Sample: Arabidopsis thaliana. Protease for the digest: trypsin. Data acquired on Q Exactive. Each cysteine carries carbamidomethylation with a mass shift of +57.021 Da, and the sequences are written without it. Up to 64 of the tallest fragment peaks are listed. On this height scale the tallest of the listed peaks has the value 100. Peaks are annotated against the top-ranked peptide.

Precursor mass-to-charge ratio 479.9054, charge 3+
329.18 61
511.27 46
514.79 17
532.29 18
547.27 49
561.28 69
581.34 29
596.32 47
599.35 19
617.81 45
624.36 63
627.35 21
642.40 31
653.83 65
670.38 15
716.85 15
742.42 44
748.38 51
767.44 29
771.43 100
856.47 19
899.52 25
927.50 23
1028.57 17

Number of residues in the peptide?
11 residues.

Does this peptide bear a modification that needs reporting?
Negative.

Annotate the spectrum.
511.27 [y4] | 624.36 [y5 +I] | 771.43 [y6 +F] | 899.52 [y7 +K] | 1028.57 [y8 +E] | 514.79 [y8++] | 596.32 [y9++ +Y] | 653.83 [y10++ +D]

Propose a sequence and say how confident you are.
MDYEKFIQAHR
Chance of being right: 99%
Probably co-isolated: VINALANPIDGRGK [z=3] - 532.29 [y5] | 742.42 [y7] | 856.47 [y8] | 927.50 [y9]